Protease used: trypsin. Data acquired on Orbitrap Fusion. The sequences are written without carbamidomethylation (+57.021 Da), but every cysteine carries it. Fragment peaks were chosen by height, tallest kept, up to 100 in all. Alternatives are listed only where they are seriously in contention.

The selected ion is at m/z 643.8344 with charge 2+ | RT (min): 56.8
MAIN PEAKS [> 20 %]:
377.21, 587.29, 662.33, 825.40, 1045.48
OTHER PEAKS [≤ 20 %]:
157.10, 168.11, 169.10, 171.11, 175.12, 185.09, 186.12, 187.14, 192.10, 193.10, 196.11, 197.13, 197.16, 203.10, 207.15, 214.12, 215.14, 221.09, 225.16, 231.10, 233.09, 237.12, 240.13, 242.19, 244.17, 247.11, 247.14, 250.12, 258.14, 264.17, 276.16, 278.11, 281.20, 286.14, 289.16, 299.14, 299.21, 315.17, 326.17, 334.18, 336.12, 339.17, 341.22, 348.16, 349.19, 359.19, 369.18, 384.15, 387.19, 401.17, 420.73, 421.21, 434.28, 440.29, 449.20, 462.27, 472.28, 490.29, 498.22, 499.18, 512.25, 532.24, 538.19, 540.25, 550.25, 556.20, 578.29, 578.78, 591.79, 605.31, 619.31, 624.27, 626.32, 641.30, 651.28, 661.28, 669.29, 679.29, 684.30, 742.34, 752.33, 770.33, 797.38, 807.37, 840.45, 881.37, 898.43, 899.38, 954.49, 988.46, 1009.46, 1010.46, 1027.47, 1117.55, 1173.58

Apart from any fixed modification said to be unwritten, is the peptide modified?
Nope.

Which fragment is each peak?
y2 +EK (276.16); y3 +T (377.21); y4 +L (490.29); y5 +D (605.31); y6 +G (662.33); y7 +Y (825.40); y8 +Y (988.46); y9 +G (1045.48); y10 +K (1173.58); y10++ (587.29); b2 +LK (242.19); b3 +G (299.21); b4 +Y (462.27); b7 +YGD (797.38); y2-H2O (258.14); y3-H2O (359.19); y4-H2O (472.28); y9-H2O (1027.47); y10-H2O++ (578.29); y10-NH3++ (578.78); b2-NH3 (225.16); b3-H2O (281.20); a4 (434.28); internal KG (186.12); internal LT-CO (187.14); internal GY-CO (193.10); internal LT-H2O (197.13); internal TE-CO (203.10); internal LT (215.14); internal GY (221.09); internal TE (231.10); internal GDL (286.14); internal YGD (336.12); internal KGY (349.19); internal GYY (384.15); internal GDLT (387.19); internal YGDL (449.20); internal KGYY (512.25)

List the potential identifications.
LKGYYGDLTEK [99%]
Looks chimeric with: AVYNPTSDVPPK, 2+, precursor 644.34. Ions: b2 (171.11); y2 (244.17); b3 (334.18); y3 (341.22); y4 (440.29); y8 (840.45); y9 (954.49); y10 (1117.55)